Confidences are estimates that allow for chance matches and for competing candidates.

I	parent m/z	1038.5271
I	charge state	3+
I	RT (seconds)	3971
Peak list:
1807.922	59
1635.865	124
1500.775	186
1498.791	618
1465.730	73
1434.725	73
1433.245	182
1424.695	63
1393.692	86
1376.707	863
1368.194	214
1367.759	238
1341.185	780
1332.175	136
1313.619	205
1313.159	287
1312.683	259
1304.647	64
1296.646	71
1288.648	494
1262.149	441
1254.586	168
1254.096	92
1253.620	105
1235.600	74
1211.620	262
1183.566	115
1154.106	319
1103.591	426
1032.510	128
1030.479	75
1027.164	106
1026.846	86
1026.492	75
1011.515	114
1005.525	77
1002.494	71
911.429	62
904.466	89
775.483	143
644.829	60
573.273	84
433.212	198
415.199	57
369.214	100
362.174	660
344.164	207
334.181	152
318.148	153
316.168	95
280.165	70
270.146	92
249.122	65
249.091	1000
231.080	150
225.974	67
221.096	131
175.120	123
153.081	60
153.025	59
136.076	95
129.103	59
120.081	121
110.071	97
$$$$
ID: M[+15.9949]TIAGTTDTPTSITAHPIPGEDDINFILR
Certainty: fairly high
Formula: C135H217N35O47S
Precursor mass error: +6.7 ppm
Explained intensity: 74%
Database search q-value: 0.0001
Neutral mass: 3112.559 Da
Annotated peaks:
110.071  imm H
120.081  imm F
175.120  y1
221.096  a2
231.080  b2-H2O
249.091  b2
334.181  a3
344.164  b3-H2O
362.174  b3
369.214  b4-CH4SO
415.199  b4-H2O
433.212  b4
573.273  b6-H2O
644.829  y11 2+
775.483  y6
904.466  y16 2+
1005.525  y8
1032.510  precursor-H2O 3+
1103.591  y20 2+
1154.106  y21 2+
1211.620  y22 2+
1253.620  y23-NH3 2+
1262.149  y23 2+
1288.648  y11
1312.683  y24 2+
1332.175  y25-H2O 2+
1341.185  y25 2+
1368.194  y26-NH3 2+
1376.707  y26 2+
1424.695  y27-NH3 2+
1433.245  y27 2+
1498.791  y13
1635.865  y14
1807.922  y16

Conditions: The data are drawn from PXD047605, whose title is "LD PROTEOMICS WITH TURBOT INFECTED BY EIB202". Taxon: Scophthalmus maximus. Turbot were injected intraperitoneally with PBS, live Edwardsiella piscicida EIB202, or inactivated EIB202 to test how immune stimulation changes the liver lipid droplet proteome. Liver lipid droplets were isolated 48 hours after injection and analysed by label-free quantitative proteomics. The sample: material: liver lipid droplets; time: 48 hours post-injection; treatment: PBS injection (control). Cleavage enzyme: trypsin. Acquisition: HCD on Q Exactive HF.